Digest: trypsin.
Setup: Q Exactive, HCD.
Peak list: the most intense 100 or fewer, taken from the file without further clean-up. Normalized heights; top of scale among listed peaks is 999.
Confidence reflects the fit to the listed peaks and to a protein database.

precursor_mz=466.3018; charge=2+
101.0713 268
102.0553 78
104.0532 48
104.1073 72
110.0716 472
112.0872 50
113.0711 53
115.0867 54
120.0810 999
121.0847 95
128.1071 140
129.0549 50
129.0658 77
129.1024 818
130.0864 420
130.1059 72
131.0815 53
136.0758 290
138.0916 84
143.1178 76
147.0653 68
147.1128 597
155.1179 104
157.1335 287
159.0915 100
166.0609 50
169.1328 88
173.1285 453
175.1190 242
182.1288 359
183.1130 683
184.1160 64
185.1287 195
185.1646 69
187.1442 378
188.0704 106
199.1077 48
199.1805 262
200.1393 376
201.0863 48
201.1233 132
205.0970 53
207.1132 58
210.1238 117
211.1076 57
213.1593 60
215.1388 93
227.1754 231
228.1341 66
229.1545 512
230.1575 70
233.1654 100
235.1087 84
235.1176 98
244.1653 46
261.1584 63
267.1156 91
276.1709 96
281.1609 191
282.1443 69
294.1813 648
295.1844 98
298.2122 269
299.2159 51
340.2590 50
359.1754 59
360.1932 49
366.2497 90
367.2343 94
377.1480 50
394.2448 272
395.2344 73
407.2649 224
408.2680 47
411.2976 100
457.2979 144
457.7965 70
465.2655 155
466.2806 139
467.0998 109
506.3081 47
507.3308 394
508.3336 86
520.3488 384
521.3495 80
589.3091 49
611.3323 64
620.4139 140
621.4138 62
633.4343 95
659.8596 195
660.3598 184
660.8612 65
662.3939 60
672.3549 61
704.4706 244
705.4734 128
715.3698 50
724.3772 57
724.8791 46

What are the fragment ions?
147.1128,y1+
294.1813,y2+
407.2649,y3+
520.3488,y4+
633.4343,y5+
704.4706,y6+
228.1341,b2+
129.1024,y1-H2O+
130.0864,y1-NH3+
276.1709,y2-H2O+
210.1238,b2-H2O+
211.1076,b2-NH3+
281.1609,b3-H2O+
282.1443,b3-NH3+
394.2448,b4-H2O+
507.3308,b5-H2O+
620.4139,b6-H2O+
101.0713,a1+
200.1393,a2+
457.2979,precursor-H2O++
298.2122,AIL internal
340.2590,ILL internal
411.2976,AILL internal
120.0810,F immonium
121.0847,F immonium iso1
130.1059,y1-H2O+ iso1
295.1844,y2+ iso1
299.2159,AIL internal iso1
408.2680,y3+ iso1
457.7965,precursor-H2O++ iso1
508.3336,b5-H2O+ iso1
521.3495,y4+ iso1
621.4138,b6-H2O+ iso1
705.4734,y6+ iso1

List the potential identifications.
1) QVAILLFK (confidence 0.99)